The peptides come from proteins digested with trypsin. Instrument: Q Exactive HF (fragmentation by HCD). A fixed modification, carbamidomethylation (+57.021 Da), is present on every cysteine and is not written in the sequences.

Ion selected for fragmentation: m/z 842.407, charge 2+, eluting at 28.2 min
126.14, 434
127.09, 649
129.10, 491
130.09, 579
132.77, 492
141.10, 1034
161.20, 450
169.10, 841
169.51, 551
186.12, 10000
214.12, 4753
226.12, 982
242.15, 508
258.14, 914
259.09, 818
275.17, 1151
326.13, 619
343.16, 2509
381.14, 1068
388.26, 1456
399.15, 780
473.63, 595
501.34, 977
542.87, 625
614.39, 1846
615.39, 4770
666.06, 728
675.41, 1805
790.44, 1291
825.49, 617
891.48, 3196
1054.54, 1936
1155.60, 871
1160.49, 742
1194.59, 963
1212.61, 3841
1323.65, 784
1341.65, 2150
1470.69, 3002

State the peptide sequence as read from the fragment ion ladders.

The precursor at m/z 842.407 with charge 2+ has a neutral mass of 1682.799 Da.

For the y series, read from the C-terminus and start from water plus a proton (19.018):
y2 275.17: +256.15 = a mass that would fit K + Q
y3 388.26: +113.09 = L/I
y4 501.34: +113.08 = L/I
y6 675.41: +174.07 = possibly S + S
y7 790.44: +115.03 = D
y8 891.48: +101.04 = T
y9 1054.54: +163.06 = Y
y10 1155.60: +101.06 = T
y11 1212.61: +57.01 = G
y12 1341.65: +129.04 = E
y13 1470.69: +129.04 = E
Spacing between the final y ion and MH+: 213.12 = a mass that would fit G + R, or N + V

The b series is read from the N-terminus and starts from a proton (1.007):
b2 214.12: +213.11 = a mass that would fit G + R, or N + V
b3 343.16: +129.04 = E

Together the steps give {213.11}EEGTYTD{174.07}LL{256.15}, with each open stretch written as its mass. L = Leu or Ile.

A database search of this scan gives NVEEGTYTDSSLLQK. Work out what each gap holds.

213.11 = NV (calculated 213.111)
174.07 = SS (calculated 174.064)
256.15 = QK (calculated 256.154)
The peptide's calculated mass is 1682.800 Da.

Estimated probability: 0.99
Fragment ions: y1-H2O at 129.10 | y1-NH3 at 130.09 | a2 at 186.12 | b2 at 214.12 | internal LQ at 242.15 | y2-NH3 at 258.14 | internal EE at 259.09 | y2 at 275.17 | b3-NH3 at 326.13 | b3 at 343.16 | y3 at 388.26 | y4 at 501.34 | y6 at 675.41 | y7 at 790.44 | y8 at 891.48 | y9 at 1054.54 | y10 at 1155.60 | y11-H2O at 1194.59 | y11 at 1212.61 | y12-H2O at 1323.65 | y12 at 1341.65 | y13 at 1470.69